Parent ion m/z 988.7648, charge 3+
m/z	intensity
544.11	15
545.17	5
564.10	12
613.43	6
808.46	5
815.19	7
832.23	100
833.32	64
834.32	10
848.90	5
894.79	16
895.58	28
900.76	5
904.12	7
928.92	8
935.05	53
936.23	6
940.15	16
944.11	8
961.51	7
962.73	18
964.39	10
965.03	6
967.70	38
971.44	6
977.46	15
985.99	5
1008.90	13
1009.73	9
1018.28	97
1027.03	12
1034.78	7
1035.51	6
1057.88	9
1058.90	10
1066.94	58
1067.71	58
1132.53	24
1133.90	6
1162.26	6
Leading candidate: (+229.16)-AQDS(+79.97)VGRSDNEM(+15.99)C(+57.02)ELDPGQFIDR
Estimated confidence: 0.45
Could also be: (+229.16)-AQDSVGRS(+79.97)DNEM(+15.99)C(+57.02)ELDPGQFIDR - 0.45
Taxon: Mus musculus
Annotation under the best match:
- y7, 832.23
- y16^2, 971.44
- b3, 544.11
- b12^2, 808.46
- b16^2, 1066.94
- y20-H3PO4^2, 1162.26
- b14-H3PO4^2, 904.12
- b16-H3PO4^2, 1018.28
- b16-H2O^2, 1057.88
- b3 M+1, 545.17
- y7 M+1, 833.32

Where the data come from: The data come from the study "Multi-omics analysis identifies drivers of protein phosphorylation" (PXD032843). Sampled organism(s): Mus musculus. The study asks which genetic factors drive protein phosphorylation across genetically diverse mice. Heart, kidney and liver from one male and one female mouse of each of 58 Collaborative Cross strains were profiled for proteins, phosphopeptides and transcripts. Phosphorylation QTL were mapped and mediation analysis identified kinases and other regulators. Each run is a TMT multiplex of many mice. Recorded for this sample: strain: Collaborative Cross strains (mixed in multiplex); material: liver; treatment: fasted 6 hours; extract: Fe-NTA phosphopeptide enrichment; multiplexed samples: male and female mice of 58 Collaborative Cross strains plus pooled reference. The proteins were cleaved with trypsin. Fragmented by CID. Fragments were measured at unit resolution, so match them within 0.5 m/z.